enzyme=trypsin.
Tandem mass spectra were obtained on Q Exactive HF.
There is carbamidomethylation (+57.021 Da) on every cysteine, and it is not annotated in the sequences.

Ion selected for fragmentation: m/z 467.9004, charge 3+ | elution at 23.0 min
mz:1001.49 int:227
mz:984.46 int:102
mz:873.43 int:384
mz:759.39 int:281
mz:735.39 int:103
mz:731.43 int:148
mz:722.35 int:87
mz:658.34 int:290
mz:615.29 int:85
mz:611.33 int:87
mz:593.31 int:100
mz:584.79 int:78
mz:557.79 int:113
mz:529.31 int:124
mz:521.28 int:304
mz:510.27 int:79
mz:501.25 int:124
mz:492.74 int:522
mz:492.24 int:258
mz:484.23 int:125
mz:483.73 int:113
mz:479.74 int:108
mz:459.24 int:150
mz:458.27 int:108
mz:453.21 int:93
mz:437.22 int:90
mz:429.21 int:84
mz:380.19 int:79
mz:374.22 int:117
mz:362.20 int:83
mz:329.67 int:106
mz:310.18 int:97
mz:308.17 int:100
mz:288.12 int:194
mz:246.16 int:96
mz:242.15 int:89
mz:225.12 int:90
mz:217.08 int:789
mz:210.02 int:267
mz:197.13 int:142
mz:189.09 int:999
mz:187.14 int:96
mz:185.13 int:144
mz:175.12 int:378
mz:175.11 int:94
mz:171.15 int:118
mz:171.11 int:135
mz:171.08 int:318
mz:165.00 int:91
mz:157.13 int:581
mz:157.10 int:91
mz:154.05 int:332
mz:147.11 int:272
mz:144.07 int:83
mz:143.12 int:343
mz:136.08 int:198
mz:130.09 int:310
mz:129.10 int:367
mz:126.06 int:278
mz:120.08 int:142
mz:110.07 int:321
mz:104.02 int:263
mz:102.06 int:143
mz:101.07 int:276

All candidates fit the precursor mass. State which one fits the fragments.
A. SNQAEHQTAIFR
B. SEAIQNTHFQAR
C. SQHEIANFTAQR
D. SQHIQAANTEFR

It's B: SEAIQNTHFQAR. Matching the b and y ions to the spectrum gives 1 for A, 16 for B, 2 for C and 1 for D.

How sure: very high, 99%
Interpreted peaks: 101.07: imm(Q), 102.06: imm(E), 110.07: imm(H), 120.08: imm(F), 157.13: int. AI-CO, 175.12: y1, 185.13: int. AI, 189.09: a2, 217.08: b2, 242.15: int. IQ, 246.16: y2, 288.12: b3, 329.67: y5 2+, 374.22: y3, 380.19: y6 2+, 437.22: y7 2+, 484.23: int. HFQA, 492.24: y8-H2O 2+, 492.74: y8-NH3 2+, 501.25: y8 2+, 521.28: y4, 557.79: y9 2+, 584.79: y10-NH3 2+, 593.31: y10 2+, 658.34: y5, 759.39: y6, 873.43: y7, 984.46: y8-NH3, 1001.49: y8